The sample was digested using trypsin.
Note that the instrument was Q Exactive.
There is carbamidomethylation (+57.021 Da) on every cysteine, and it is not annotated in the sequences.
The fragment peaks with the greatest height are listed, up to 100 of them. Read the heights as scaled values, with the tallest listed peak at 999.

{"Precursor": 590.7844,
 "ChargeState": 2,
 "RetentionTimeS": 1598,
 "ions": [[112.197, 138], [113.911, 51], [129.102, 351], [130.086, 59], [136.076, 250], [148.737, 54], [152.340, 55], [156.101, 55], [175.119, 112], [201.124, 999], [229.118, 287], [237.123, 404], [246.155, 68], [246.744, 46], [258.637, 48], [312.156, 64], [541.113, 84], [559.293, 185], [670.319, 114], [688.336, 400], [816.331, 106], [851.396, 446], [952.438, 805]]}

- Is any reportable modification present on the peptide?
  No.

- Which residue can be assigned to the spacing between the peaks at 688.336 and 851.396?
  The gap is 163.060, which matches tyrosine (Y), residue mass 163.063.

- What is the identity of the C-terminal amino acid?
  Arginine (R).

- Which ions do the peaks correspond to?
  201.12  a2
952.44  y8
851.40  y7
688.34  y6
229.12  b2
136.08  imm Y
559.29  y5
670.32  y6-H2O
175.12  y1
246.16  y2
312.16  b3-H2O

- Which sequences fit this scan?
  - DITYENAQAR (confident)